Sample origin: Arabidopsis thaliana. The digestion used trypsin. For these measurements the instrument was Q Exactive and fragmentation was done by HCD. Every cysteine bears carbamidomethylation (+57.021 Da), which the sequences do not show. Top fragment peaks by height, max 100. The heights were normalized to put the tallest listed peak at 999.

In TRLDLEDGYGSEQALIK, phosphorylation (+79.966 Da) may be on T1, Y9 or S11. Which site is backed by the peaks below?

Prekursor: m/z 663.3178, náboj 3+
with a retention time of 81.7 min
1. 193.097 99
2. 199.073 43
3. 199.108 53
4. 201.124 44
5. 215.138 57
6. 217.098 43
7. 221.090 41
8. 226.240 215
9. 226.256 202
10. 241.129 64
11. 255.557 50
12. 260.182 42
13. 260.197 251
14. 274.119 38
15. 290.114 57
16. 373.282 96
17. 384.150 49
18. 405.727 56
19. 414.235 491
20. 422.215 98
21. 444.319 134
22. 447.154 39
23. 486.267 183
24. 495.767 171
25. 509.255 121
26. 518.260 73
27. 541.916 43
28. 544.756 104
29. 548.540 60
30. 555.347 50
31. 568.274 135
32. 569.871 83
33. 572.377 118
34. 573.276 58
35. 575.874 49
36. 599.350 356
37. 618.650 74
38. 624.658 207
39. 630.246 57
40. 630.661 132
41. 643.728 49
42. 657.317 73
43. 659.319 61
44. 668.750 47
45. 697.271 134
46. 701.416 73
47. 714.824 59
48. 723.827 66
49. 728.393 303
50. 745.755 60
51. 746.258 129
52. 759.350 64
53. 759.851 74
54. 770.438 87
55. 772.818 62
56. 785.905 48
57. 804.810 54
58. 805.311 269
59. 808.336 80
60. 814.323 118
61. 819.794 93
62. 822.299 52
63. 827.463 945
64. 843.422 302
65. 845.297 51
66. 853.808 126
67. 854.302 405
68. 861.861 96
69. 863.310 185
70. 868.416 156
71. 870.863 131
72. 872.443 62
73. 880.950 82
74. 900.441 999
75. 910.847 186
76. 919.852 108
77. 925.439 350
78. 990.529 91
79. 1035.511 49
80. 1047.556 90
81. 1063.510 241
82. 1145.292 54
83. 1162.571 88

The evidence from y7 at 868.416, y8 at 925.439 and b9 at 1063.510 fits S11 and not Y9. The ions b5 at 599.350, b8 at 900.441 and y8 at 925.439 fit S11 and not T1. Answer: S11 (TRLDLEDGYGS[+79.9663]EQALIK).

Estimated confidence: 0.99
Peak identities: 193.097 is internal GY-CO; 221.090 is internal GY; 241.129 is b2-NH3; 260.197 is y2; 373.282 is y3; 414.235 is y8-H3PO4++; 422.215 is b7++; 444.319 is y4; 486.267 is b4; 495.767 is y9-H3PO4++; 544.756 is y9++; 555.347 is y5-NH3; 572.377 is y5; 599.350 is b5; 630.661 is prec-H3PO4+++; 657.317 is prec-H2O+++; 701.416 is y6; 723.827 is b13-H3PO4++; 728.393 is b6; 759.350 is b14-H3PO4++; 759.851 is b14-H3PO4++ iso1; 770.438 is y7-H3PO4; 772.818 is b13++; 808.336 is b14++; 827.463 is y8-H3PO4; 843.422 is b7; 868.416 is y7; 872.443 is a8; 900.441 is b8; 925.439 is y8; 990.529 is y9-H3PO4; 1035.511 is a9; 1047.556 is y10-H3PO4; 1063.510 is b9; 1162.571 is y11-H3PO4